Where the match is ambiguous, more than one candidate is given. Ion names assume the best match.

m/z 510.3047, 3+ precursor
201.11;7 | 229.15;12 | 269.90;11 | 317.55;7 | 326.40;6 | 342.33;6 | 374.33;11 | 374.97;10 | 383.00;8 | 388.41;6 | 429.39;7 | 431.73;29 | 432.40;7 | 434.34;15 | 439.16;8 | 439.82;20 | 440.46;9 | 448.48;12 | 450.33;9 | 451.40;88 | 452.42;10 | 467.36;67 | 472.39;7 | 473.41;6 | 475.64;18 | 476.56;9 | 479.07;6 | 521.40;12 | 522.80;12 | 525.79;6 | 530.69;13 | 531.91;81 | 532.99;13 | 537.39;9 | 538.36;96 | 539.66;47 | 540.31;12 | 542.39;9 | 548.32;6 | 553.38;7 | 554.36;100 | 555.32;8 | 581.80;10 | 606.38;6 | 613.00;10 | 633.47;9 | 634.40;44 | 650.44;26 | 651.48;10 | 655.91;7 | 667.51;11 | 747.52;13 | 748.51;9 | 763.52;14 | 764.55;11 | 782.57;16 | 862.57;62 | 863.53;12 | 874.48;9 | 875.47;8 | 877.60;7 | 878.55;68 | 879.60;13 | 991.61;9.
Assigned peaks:
- b4++, 383.00
- y1-NH3+, 434.34
- y5++ or b5++, 439.82
- y1+, 451.40
- y6++ or b6++, 475.64
- y7++ or b7++, 539.66
- y3-H2O+ or b3-H2O+, 633.47
- b3-NH3+ or y3-NH3+, 634.40
- y5+ or b5+, 878.55
Candidates, best first: {"[+304.2054]-FQALNAEK[+304.2054]": "likely, 65%"}
Measured neutral mass: 1527.892 Da

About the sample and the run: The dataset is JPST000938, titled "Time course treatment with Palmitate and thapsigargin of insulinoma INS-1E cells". Sample species: Rattus rattus. Sample details: material: INS-1E insulinoma cells; strain: INS-1E. Proteolysis was carried out with trypsin. Mass spectrometer LTQ Orbitrap Velos, fragmentation CID. Fragments were measured at unit resolution, so match them within 0.5 m/z.